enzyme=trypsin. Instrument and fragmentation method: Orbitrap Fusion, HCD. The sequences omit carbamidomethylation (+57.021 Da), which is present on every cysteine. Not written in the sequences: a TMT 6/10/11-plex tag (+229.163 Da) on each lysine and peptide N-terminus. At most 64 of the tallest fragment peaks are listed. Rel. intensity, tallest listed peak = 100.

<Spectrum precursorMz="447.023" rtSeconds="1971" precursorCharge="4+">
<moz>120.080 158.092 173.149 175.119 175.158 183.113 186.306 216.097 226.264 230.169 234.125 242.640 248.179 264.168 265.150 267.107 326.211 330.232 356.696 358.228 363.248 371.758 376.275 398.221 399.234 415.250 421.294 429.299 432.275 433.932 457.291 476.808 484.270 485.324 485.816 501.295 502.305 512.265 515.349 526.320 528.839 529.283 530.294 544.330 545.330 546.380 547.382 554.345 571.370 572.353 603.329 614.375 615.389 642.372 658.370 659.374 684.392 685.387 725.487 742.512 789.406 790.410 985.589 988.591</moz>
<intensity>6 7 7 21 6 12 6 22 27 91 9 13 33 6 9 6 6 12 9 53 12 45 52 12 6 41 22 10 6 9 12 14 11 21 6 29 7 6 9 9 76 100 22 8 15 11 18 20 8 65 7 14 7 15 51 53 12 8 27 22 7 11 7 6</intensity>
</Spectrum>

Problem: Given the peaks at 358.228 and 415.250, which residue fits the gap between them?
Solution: Spacing 57.022 -> glycine (G), residue mass 57.021.

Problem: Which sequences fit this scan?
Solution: QGNLSSQVPLKR
Assignment confidence: 0.99
Next best: none found

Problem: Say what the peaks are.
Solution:
mz,ion
230.169,intact tag
528.839,y7^2+
572.353,y8^2+
358.228,b1
371.758,y4^2+
415.250,b2
248.179,y4^3+
501.295,a3
725.487,y4-17
216.097,int SQ
742.512,y4
421.294,y5^2+
485.324,y6^2+
175.119,y1
642.372,b4
476.808,y6-17^2+
398.221,b2-17
363.248,y4-17^2+
330.232,a1
515.349,y2-17
158.092,y1-17
512.265,b3-17

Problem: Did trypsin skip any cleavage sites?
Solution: The enzyme failed to cut after K11, giving a count of 1.

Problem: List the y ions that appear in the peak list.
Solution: y1, y4, y5, y6, y7 and y8.

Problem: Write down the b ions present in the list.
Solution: b1, b2 and b4.

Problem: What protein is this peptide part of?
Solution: DNA-dependent protein kinase catalytic subunit (PRKDC, P78527), residues 3148 to 3159.